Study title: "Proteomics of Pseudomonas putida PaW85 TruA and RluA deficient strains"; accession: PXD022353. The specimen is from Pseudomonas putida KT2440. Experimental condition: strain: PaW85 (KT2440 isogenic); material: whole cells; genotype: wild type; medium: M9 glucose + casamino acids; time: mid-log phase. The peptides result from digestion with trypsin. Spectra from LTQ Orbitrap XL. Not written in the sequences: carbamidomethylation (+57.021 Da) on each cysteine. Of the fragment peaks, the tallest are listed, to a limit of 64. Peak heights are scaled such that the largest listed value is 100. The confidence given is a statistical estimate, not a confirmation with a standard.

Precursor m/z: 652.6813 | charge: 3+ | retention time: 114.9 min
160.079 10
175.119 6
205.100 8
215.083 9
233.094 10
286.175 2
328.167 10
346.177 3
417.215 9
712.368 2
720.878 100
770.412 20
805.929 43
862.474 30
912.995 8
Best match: MTIAVPAERVENEVNKR
ID confidence: 90%
Chemical formula: C82H142N26O27S
Monoisotopic mass: 1955.0258 Da
Mass error: -1.9 ppm
Matched intensity: 96%
Cleavages seen: 6 of 16
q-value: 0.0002
Organism: Pseudomonas putida
Fragment annotation:
- 175.119: y1
- 720.878: y12^2
- 770.412: y13^2
- 805.929: y14^2
- 862.474: y15^2
- 912.995: y16^2
- 233.094: b2
- 346.177: b3
- 417.215: b4
- 712.368: y12-17^2
- 215.083: b2-18
- 328.167: b3-18
- 205.100: a2
- 286.175: TIA internal